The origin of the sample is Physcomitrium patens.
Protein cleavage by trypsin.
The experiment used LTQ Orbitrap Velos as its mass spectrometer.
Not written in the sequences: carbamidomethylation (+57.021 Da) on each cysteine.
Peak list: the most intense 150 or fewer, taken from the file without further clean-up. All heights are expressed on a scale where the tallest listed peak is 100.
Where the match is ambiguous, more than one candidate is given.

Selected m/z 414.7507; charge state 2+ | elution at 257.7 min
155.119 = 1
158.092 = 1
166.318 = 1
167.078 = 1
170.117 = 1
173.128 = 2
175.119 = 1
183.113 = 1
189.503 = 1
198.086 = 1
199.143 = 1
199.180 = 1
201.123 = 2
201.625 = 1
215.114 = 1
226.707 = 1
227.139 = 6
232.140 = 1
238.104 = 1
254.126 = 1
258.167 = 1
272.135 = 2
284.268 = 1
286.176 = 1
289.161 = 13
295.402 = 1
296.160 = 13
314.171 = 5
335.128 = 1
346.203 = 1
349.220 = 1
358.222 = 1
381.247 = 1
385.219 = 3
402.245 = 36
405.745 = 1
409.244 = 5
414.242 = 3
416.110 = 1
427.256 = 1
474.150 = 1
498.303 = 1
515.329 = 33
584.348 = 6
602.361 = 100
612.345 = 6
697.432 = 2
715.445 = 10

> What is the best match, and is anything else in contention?
(ac)-ALSLLGGR (prob. 99%)

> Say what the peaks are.
  175.119 y1+
  232.140 y2+
  289.161 y3+
  402.245 y4+
  515.329 y5+
  258.167 y5++
  602.361 y6+
  715.445 y7+
  358.222 y7++
  227.139 b2+
  314.171 b3+
  427.256 b4+
  158.092 y1-NH3+
  215.114 y2-NH3+
  272.135 y3-NH3+
  385.219 y4-NH3+
  498.303 y5-NH3+
  584.348 y6-H2O+
  697.432 y7-H2O+
  349.220 y7-H2O++
  296.160 b3-H2O+
  409.244 b4-H2O+
  199.143 a2+
  286.176 a3+
  405.745 parent-H2O++
  173.128 int. LS-CO
  183.113 int. LS-H2O
  201.123 int. LS

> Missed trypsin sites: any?
None were missed.

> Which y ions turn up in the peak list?
y1, y2, y3, y4, y5, y6 and y7.

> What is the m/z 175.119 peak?
Ion y1+ is the peak at m/z 175.119: the last residue (R), charge 1+.